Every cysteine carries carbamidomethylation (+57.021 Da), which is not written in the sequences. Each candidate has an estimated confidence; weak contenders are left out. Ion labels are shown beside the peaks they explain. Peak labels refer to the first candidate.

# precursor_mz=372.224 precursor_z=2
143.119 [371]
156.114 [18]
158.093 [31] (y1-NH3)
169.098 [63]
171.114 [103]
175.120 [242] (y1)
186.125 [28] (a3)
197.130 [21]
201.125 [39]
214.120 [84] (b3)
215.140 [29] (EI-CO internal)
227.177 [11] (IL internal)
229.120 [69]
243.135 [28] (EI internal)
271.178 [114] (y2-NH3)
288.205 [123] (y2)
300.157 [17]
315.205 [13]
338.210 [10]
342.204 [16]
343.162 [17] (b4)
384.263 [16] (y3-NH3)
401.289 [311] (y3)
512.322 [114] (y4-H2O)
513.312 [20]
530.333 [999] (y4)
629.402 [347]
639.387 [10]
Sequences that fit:
1. AAAEILR [very likely]
Modified residues: none
Formula: C32H58N10O10
Matched intensity: 66%
Backbone bonds with an ion: 4 of 6
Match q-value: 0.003
From protein: Talin-1 isoform X1 (LOC113499982, A0A7E5W6Y1)
Protein's organism: Trichoplusia ni
Order not shown by the fragments: none

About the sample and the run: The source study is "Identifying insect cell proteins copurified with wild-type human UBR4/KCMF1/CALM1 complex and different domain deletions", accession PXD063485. The analysed material came from Trichoplusia ni. Sample details: strain: High Five cells; material: purified recombinant human UBR4/KCMF1/CALM1 complex with copurified insect proteins; extract: HisTrap affinity and size-exclusion purification. Protease for the digest: trypsin. The measurements used Orbitrap Exploris 480 as the mass spectrometer and HCD for fragmentation.